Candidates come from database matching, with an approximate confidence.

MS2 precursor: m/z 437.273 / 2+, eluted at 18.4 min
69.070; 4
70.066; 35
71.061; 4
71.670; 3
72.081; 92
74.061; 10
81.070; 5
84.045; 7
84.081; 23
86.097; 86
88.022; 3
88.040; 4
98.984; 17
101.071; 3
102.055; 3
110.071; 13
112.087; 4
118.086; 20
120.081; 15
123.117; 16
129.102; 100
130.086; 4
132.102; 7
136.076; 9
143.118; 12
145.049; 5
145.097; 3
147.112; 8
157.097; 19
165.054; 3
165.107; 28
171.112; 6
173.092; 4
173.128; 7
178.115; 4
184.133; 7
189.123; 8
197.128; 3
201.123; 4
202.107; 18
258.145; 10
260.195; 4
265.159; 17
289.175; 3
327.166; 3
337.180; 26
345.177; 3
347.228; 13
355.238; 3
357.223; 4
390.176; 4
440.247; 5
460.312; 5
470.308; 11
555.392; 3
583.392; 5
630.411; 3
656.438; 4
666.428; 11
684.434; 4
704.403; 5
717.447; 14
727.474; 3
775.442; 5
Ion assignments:
ion	m/z
y1	147.112
y2	260.195
y3	347.228
y4	460.312
y6	630.411
y7	717.447
b2	157.097
y1-NH3	130.086
a2	129.102
int GL-CO	143.118
int GL	171.112
int IS-CO	173.128
int IS	201.123
int SGL	258.145
Imm-V	72.081
Imm-K-NH3	84.081
Imm-L/I	86.097
Sequence: GVSGLISLK
Match confidence: secure, 99%
Precursor neutral mass: 872.531 Da; Residues whose order the peaks leave open: G1-V2, G4-L5

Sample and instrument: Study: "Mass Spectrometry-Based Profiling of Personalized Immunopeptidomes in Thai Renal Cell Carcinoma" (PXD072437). The sample was obtained from Homo sapiens. Sample conditions: material: kidney tumour tissue; clinical group: renal cell carcinoma; extract: HLA class I immunopeptides (W6/32 immunoprecipitation); fraction: 4. There was no protease digestion in this experiment. Acquisition instrument: Q Exactive HF.